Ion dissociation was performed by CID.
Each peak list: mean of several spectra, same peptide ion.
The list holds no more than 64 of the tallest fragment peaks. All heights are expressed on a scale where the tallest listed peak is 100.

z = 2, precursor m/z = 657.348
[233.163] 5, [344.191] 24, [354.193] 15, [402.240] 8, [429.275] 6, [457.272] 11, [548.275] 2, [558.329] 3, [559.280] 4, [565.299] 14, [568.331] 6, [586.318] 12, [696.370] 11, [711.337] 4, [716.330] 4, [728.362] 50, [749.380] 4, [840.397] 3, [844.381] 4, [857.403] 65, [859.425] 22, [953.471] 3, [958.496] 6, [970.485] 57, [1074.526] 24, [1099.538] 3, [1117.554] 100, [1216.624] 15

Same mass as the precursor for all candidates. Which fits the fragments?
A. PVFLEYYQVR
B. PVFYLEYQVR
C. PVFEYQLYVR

Answer: A (PVFLEYYQVR). Totals of matched b and y ions: 12 for A, 8 for B and 5 for C.

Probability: 99%
Fragment matches:
| m/z | ion |
|---|---|
| 344.191 | b3 |
| 402.240 | y3 |
| 429.275 | a4 |
| 457.272 | b4 |
| 548.275 | y4-NH3 |
| 558.329 | a5 |
| 559.280 | y8^2 |
| 565.299 | y4 |
| 586.318 | b5 |
| 711.337 | y5-NH3 |
| 728.362 | y5 |
| 749.380 | b6 |
| 857.403 | y6 |
| 953.471 | y7-NH3 |
| 970.485 | y7 |
| 1099.538 | y8-H2O |
| 1117.554 | y8 |
| 1216.624 | y9 |